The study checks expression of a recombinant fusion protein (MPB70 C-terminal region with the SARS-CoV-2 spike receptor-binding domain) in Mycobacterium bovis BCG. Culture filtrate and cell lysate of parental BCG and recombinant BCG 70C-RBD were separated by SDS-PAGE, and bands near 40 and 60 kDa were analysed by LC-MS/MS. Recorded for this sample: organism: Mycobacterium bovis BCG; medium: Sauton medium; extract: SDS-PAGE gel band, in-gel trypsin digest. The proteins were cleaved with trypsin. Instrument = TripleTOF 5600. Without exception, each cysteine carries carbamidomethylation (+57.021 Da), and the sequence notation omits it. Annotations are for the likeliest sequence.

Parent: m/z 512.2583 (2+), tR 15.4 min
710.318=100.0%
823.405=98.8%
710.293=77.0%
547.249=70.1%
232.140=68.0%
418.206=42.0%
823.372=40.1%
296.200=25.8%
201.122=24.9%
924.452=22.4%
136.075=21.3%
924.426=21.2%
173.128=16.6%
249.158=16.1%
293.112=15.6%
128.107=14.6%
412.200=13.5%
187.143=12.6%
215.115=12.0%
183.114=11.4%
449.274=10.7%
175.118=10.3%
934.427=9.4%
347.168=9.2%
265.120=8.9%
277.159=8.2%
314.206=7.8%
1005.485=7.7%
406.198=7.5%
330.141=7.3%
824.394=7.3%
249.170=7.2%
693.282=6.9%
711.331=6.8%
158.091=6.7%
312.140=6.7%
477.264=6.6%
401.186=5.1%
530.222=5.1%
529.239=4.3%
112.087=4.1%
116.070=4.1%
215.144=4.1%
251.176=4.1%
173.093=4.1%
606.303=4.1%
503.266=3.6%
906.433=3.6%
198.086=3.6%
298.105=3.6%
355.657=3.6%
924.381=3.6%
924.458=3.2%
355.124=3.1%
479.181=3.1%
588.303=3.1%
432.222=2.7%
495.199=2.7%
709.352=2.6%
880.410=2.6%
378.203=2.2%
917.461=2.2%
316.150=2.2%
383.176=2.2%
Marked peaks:
175.118	y1 +R
232.140	y2 +G
347.168	y3 +D
418.206	y4 +A
547.249	y5 +E
710.318	y6 +Y
355.657	y6^2
823.405	y7 +L
412.200	y7^2
924.452	y8 +T
201.122	b2 +VT
314.206	b3 +L
477.264	b4 +Y
606.303	b5 +E
158.091	y1-17
215.115	y2-17
330.141	y3-17
401.186	y4-17
529.239	y5-18
530.222	y5-17
265.120	y5-18^2
693.282	y6-17
906.433	y8-18
183.114	b2-18
296.200	b3-18
588.303	b5-18
173.128	a2
449.274	a4
503.266	precursor-18^2
249.158	int. LY-28
277.159	int. LY
293.112	int. YE
378.203	int. TLY
406.198	int. LYE
479.181	int. YEAD
112.087	imm. R-17
136.075	imm. Y
711.331	y6 iso1
Assignment: VTLYEADGR
Probability correct: 0.99
Mods: none
Chemical formula: C44H70N12O16
Error: -1.2 ppm
Intensity explained: 73%
Backbone bonds with an ion: 8 of 8
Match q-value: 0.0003
Observed mass: 1022.502 Da